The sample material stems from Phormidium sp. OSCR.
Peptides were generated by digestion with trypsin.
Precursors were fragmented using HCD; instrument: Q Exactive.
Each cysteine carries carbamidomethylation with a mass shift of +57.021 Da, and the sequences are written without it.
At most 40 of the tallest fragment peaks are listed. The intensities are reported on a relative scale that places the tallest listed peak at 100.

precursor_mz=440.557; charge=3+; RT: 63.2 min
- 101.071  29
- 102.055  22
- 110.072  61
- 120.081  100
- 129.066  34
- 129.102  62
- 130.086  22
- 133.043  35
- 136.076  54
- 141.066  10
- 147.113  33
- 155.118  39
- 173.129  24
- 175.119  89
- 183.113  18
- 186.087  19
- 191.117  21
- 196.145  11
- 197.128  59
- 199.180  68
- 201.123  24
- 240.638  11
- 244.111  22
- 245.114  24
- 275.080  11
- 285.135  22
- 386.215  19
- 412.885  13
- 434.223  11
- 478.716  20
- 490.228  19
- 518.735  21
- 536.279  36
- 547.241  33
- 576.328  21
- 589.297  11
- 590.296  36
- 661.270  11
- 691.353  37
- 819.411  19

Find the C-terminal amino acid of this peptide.
That is arginine (R).

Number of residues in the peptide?
Peptide length = 11 residues.

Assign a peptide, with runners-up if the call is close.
{"LLGGCQDCLKR": "99%"}

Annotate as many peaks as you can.
175.119 y1; 199.180 a2; 691.353 y5; 133.043 Imm-C(cam); 547.241 y9(2+); 101.071 Imm-Q; 518.735 y8(2+); 576.328 y4; 490.228 y7(2+); 819.411 y6; 275.080 GGC internal

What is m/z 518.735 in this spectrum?
The annotation at m/z 518.735 is y8(2+), which stands for the last 8 residues (GCQDCLKR), charge 2+.

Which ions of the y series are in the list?
y1, y4, y5, y6, y7, y8 and y9.

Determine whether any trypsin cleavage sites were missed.
1 skipped, after K10.